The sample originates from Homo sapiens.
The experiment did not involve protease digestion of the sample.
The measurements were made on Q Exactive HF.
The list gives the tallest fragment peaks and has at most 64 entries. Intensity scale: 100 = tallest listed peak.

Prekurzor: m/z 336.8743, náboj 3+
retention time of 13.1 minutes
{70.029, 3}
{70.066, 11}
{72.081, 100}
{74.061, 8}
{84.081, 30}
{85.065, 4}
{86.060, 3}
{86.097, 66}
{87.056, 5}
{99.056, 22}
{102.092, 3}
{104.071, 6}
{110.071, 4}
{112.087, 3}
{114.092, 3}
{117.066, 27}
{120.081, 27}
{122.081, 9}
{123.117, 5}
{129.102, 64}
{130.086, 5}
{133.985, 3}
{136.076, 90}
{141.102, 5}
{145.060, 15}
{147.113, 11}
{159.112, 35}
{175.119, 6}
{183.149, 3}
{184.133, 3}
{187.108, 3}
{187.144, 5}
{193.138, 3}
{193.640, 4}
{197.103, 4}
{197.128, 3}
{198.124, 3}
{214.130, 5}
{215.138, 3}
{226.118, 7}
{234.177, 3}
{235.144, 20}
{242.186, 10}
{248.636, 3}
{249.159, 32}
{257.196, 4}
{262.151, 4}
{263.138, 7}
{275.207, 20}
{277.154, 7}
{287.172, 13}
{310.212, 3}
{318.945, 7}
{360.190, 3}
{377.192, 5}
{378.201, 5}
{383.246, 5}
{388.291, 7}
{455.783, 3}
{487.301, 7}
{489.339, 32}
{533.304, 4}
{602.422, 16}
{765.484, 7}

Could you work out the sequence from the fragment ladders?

For precursor m/z 336.8743 and charge 3+: neutral mass 1007.601 Da.

y ladder from the C-terminus, baseline water + proton = 19.018:
y1 147.113: +128.095 = K
y2 275.207: +128.094 = K
y3 388.291: +113.084 = L/I
y4 489.339: +101.048 = T
y5 602.422: +113.083 = L/I
y6 765.484: +163.062 = Y
Final y -> MH+: 243.12 = a gap that could be D + K, or R + S

The steps fix {243.12}YLTLKK, where a mass stands for residues that they leave open. I and L are not distinguished.

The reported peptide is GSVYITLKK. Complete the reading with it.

243.12 Da is GSV, whose residues add up to 243.122.
Peptide mass: 1007.602 Da (calculated).

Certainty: 99%
Fragment annotation: 147.113 = y1 | 74.061 = y1²⁺ | 275.207 = y2 | 388.291 = y3 | 489.339 = y4 | 602.422 = y5 | 765.484 = y6 | 383.246 = y6²⁺ | 145.060 = b2 | 129.102 = y1-H2O | 130.086 = y1-NH3 | 257.196 = y2-H2O | 226.118 = b3-H2O | 117.066 = a2 | 159.112 = SV-CO internal | 187.108 = SV internal | 187.144 = IT-CO internal | 197.128 = IT-H2O internal | 215.138 = IT internal | 235.144 = VY-CO internal | 242.186 = LK internal | 249.159 = YI-CO internal | 263.138 = VY internal | 277.154 = YI internal | 360.190 = YIT-H2O internal | 378.201 = YIT internal | 72.081 = Imm-V | 84.081 = Imm-K-NH3 | 86.097 = Imm-L/I | 136.076 = Imm-Y